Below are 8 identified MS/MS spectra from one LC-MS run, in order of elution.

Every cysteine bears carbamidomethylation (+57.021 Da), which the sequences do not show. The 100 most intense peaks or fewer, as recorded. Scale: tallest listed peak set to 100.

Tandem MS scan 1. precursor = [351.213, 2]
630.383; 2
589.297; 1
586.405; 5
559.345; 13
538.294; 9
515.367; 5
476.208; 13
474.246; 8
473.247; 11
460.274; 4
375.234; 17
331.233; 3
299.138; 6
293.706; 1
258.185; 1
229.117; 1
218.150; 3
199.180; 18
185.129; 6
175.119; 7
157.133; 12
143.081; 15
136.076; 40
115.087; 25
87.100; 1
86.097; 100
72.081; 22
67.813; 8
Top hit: AAVELAK, 95%
Mods: none; Protein match: ATP-dependent protease subunit HslV (hslV, Q88D28); Measured neutral mass: 700.411 Da
Peak annotations: 86.097 = imm L/I, 115.087 = a2, 72.081 = imm V, 143.081 = b2, 559.345 = y5, 157.133 = internal LA-28, 185.129 = internal LA, 460.274 = y4, 331.233 = y3, 218.150 = y2, 630.383 = y6, 229.117 = internal VE, 87.100 = imm L/I isotope

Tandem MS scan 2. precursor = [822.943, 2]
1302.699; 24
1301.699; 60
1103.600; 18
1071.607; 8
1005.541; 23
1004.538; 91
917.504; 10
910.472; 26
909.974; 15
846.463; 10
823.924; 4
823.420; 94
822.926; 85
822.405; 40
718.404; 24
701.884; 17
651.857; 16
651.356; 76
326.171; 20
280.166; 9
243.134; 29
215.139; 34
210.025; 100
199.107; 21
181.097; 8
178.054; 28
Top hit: EITPTVSAQSGTVQVK, 90%
Mods: none; Protein match: HlyD family secretion protein (PP_5175, Q88CK5); Measured neutral mass: 1643.871 Da
Peak annotations: 1004.538 = y10, 651.356 = y13(2+), 1301.699 = y13, 215.139 = a2, 243.134 = b2, 1302.699 = y13 isotope, 718.404 = y7, 1005.541 = y10 isotope, 199.107 = internal TP, 326.171 = b3-18, 1103.600 = y11, 701.884 = y14(2+), 651.857 = y13(2+) isotope, 917.504 = y9, 846.463 = y8, 181.097 = internal TP-18

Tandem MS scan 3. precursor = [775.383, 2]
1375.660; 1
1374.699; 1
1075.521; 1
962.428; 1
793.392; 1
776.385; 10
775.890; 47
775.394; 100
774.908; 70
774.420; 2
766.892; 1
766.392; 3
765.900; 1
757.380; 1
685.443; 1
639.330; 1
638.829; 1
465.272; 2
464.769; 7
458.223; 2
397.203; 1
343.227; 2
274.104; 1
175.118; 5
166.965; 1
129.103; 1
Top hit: SGELAIADEFGRER, 90%
Mods: none; Protein match: DNA-directed RNA polymerase subunit beta' (rpoC, Q88QP1); Measured neutral mass: 1548.751 Da
Peak annotations: 175.118 = y1, 766.392 = parent-18(2+), 458.223 = b5, 793.392 = y6, 766.892 = parent-18(2+) isotope, 274.104 = b3, 962.428 = y8-17, 757.380 = b8, 639.330 = y11(2+) isotope, 1375.660 = b13, 638.829 = y11(2+), 1075.521 = y9-17

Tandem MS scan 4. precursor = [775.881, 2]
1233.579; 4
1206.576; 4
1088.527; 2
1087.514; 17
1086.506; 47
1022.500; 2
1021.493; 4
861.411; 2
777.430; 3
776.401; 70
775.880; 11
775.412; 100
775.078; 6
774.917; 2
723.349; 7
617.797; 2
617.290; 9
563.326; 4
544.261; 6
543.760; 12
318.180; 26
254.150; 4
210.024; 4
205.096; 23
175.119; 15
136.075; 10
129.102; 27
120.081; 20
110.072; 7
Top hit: GFLFPEHTYFHR, 90%
Mods: none; Protein match: Ribonuclease T (rnt, Q88NW8); Measured neutral mass: 1549.747 Da
Peak annotations: 1086.506 = y8, 318.180 = b3, 205.096 = b2, 120.081 = imm F, 1087.514 = y8 isotope, 175.119 = y1, 543.760 = y8(2+), 775.880 = parent(2+), 136.075 = imm Y, 617.290 = y9(2+), 110.072 = imm H, 723.349 = y5, 544.261 = y8(2+) isotope, 1233.579 = y9, 617.797 = y9(2+) isotope

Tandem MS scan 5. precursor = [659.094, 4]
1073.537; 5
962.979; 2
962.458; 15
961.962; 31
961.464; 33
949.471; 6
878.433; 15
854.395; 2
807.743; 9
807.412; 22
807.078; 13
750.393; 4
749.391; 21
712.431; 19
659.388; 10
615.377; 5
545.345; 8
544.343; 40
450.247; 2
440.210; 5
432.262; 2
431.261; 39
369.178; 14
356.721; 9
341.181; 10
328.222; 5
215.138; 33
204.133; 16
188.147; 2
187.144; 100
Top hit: TLLLTHNVETLGHMSCNPAIGGIGK, 90%
Mods: only the fixed ones; Protein match: tRNA uridine 5-carboxymethylaminomethyl modification enzyme MnmG (mnmG, Q88RW8); Measured neutral mass: 2632.347 Da
Peak annotations: 187.144 = a2, 544.343 = y6, 431.261 = y5, 215.138 = b2, 961.464 = b17(2+), 961.962 = b17(2+) isotope, 807.412 = y23(3+) isotope, 712.431 = y8, 204.133 = y2, 962.458 = b17(2+) 2nd isotope, 807.078 = y23(3+), 356.721 = y8(2+), 807.743 = y23(3+) 2nd isotope, 545.345 = y6 isotope, 615.377 = y7, 1073.537 = y11, 328.222 = b3, 432.262 = y5 isotope, 188.147 = a2 isotope

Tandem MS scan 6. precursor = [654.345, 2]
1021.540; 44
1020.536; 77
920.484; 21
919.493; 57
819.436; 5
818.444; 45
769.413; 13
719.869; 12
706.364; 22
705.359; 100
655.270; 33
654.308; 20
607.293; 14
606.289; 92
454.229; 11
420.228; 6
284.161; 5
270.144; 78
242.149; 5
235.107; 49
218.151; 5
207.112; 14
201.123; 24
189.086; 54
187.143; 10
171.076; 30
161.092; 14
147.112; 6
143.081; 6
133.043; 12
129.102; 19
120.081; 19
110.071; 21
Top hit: STVTTLVGEMAAK, 99%
Mods: none; Protein match: UDP-N-acetylmuramoylalanine--D-glutamate ligase (murD, Q88N78); Measured neutral mass: 1306.675 Da
Peak annotations: 705.359 = y7, 606.289 = y6, 270.144 = b3-18, 1020.536 = y10, 919.493 = y9, 189.086 = b2, 818.444 = y8, 1021.540 = y10 isotope, 171.076 = b2-18, 201.123 = y2-17, 706.364 = y7 isotope, 129.102 = y1-18, 161.092 = a2, 607.293 = y6 isotope, 147.112 = y1, 420.228 = y4, 143.081 = internal AA, 218.151 = y2

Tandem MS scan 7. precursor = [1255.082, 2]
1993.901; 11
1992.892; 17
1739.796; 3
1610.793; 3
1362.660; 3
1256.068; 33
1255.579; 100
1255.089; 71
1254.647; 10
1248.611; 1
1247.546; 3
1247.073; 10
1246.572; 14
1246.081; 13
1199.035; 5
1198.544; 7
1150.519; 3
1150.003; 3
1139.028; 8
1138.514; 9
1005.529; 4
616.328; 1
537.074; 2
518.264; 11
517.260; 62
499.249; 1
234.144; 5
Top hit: LPGSDNWETFNAGDKFNVPADSK, 90%
Mods: none; Protein match: Pyrimidine/purine nucleoside phosphorylase (ppnP, Q88F51); Measured neutral mass: 2508.149 Da
Peak annotations: 517.260 = y5, 1992.892 = b18, 1246.572 = parent-18(2+) isotope, 1246.081 = parent-18(2+), 1993.901 = b18 isotope, 518.264 = y5 isotope, 1247.073 = parent-18(2+) 2nd isotope, 1138.514 = b21(2+), 1198.544 = y22(2+), 234.144 = y2, 1199.035 = y22(2+) isotope, 1005.529 = y9, 1150.003 = y21(2+), 1739.796 = y16, 1610.793 = y15, 1362.660 = y13, 499.249 = y5-18, 616.328 = y6, 1248.611 = y12

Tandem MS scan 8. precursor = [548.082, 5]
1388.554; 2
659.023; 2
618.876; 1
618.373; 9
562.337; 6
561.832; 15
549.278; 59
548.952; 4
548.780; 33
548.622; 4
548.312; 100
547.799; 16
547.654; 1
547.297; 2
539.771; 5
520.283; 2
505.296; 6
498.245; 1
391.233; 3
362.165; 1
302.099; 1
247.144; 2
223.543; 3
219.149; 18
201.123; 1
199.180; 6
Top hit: FVDADDVDSHGTEILLLDLREHVK, 90%
Mods: none; Protein match: ATP-binding protein (PP_3988, Q88FU4); Measured neutral mass: 2735.374 Da
Peak annotations: 219.149 = a2, 561.832 = y9(2+), 618.373 = y10(2+), 562.337 = y9(2+) isotope, 505.296 = y8(2+), 391.233 = y6(2+), 247.144 = b2, 659.023 = y17(3+), 1388.554 = b13, 618.876 = y10(2+) isotope, 302.099 = internal DAD, 362.165 = b3

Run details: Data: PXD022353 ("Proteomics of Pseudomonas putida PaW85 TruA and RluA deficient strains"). The sample material stems from Pseudomonas putida KT2440. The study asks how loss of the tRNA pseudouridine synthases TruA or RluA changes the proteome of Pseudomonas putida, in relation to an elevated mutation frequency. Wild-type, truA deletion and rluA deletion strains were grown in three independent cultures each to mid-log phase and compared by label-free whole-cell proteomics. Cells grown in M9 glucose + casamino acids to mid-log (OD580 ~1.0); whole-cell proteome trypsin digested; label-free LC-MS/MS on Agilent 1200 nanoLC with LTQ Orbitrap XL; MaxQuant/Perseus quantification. Recorded for this sample: strain: PaW85 (KT2440 isogenic); material: whole cells; genotype: truA deletion; medium: M9 glucose + casamino acids; time: mid-log phase. The protein sample was treated with trypsin for digestion. The mass spectrometer was LTQ Orbitrap XL.